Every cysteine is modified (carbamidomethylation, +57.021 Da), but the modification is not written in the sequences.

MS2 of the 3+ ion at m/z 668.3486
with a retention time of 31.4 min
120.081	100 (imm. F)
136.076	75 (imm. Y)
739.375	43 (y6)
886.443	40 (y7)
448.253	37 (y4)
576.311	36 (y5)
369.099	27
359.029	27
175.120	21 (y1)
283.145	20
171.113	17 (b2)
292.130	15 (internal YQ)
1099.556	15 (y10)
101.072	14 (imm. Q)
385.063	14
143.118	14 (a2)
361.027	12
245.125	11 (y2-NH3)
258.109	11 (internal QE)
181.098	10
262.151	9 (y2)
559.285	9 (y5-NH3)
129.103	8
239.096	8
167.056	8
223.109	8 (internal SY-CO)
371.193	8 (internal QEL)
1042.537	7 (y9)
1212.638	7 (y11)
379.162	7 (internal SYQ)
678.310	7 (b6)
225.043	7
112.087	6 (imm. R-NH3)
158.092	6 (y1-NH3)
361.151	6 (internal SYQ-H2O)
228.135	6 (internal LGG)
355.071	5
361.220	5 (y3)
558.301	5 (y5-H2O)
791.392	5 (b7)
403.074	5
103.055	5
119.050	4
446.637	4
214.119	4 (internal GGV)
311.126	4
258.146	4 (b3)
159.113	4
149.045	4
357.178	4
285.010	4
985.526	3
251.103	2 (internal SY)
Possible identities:
* VASYQELLGGVFYQSVSR - very strong
Modified residues: none; Error: +4.0 ppm; Share of listed intensity explained: 75%; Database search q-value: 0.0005; Source protein: Collagen alpha-1(VI) chain (COL6A1, A0A3Q2KM06); Observed mass: 2002.024 Da

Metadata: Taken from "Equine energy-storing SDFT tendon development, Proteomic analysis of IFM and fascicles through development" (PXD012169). This one is from Equus caballus. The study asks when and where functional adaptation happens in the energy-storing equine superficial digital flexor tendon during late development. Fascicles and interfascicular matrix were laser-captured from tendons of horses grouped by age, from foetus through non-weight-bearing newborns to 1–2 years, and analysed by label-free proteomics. Experimental condition: material: superficial digital flexor tendon interfascicular matrix; time: foetus (6-9 months gestation). Digested with trypsin. Instrument for these spectra: Q Exactive.